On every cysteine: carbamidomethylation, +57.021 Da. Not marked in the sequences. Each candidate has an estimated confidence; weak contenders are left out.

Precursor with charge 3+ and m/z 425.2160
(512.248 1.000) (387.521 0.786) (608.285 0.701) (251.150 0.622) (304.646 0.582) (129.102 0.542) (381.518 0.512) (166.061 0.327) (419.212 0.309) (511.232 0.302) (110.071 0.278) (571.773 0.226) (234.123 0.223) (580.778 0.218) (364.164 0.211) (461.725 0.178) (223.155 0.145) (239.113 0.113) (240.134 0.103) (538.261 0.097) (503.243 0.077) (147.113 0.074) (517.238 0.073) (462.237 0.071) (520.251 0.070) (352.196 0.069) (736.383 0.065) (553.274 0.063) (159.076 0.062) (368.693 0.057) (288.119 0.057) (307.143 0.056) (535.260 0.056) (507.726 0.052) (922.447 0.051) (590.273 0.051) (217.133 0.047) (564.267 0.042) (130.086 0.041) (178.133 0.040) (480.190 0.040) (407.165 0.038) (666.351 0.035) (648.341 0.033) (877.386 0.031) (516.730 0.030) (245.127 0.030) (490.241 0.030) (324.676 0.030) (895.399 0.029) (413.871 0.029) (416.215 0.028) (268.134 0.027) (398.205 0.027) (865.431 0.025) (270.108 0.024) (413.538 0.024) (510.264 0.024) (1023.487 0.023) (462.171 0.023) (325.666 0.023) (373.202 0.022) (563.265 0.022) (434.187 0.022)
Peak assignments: {"147.113": "y1 +K", "307.143": "y2 +C", "364.164": "y3 +G", "511.232": "y4 +F", "608.285": "y5 +P", "304.646": "y5 2+", "736.383": "y6 +K", "368.693": "y6 2+", "922.447": "y8 +GE", "461.725": "y8 2+", "1023.487": "y9 +T", "512.248": "y9 2+", "580.778": "y10 2+ +H", "387.521": "y10 3+", "251.150": "b2 +IH", "352.196": "b3 +T", "538.261": "b5 +GE", "666.351": "b6 +K", "564.267": "b10 2+", "129.102": "y1-H2O", "130.086": "y1-NH3", "503.243": "y9-H2O 2+", "571.773": "y10-H2O 2+", "520.251": "b5-H2O", "648.341": "b6-H2O", "324.676": "b6-H2O 2+", "373.202": "b7-H2O 2+", "223.155": "a2", "510.264": "a5", "419.212": "prec-H2O 3+", "159.076": "internal TG", "217.133": "internal PF-CO", "239.113": "internal HT", "245.127": "internal PF", "270.108": "internal TGE-H2O", "288.119": "internal TGE", "416.215": "internal TGEK", "110.071": "immonium H"}
ID: IHTGEKPFGCK (99%)
Chemical formula: C56H88N16O16S
Theoretical neutral mass: 1272.6285 Da
Precursor mass error: -1.8 ppm
Residues whose order the peaks leave open: G4-E5

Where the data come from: Conditions of this sample: run type: standard. Note that fragmentation was by HCD. Sample: chemically synthesised peptides.